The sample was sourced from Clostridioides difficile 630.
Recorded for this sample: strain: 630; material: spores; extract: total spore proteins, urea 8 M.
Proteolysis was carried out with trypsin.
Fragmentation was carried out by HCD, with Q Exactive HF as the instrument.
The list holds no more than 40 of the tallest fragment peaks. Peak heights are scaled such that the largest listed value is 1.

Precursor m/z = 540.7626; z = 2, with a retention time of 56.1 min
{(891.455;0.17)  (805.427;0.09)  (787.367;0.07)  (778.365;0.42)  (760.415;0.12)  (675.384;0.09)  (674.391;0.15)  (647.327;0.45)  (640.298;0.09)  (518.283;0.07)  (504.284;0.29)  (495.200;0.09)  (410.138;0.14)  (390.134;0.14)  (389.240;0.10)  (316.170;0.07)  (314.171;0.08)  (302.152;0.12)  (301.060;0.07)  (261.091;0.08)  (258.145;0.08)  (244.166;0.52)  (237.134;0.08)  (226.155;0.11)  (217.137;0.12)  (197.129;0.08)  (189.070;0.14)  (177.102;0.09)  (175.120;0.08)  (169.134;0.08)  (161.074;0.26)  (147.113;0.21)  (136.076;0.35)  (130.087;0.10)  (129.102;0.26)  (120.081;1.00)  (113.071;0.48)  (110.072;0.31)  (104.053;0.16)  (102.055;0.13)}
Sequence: AGM(ox)MGIPYPK
Confidence: fairly confident, 85%
Competing matches: AGMM(ox)GIPYPK (doubtful, 10%)
Too few site-determining ions to place the modification firmly.
Molecular formula: C48H77N11O13S2
Calculated mass: 1079.5144 Da
Error: -3.4 ppm
Explained intensity: 31%
Bonds covered: 5 of 9
From protein: Butyryl-CoA dehydrogenase (bcd2, Q18AQ1)
Protein positions: 47-56
Taxon: Clostridioides difficile
Observed mass: 1079.511 Da
Identified fragments (best match):
147.113  y1+ +K
244.166  y2+ +P
504.284  y4+ +PY
674.391  y6+ +GI
805.427  y7+ +M
129.102  y1-H2O+
130.087  y1-NH3+
226.155  y2-H2O+
302.152  MGI internal
104.053  immonium M
136.076  immonium Y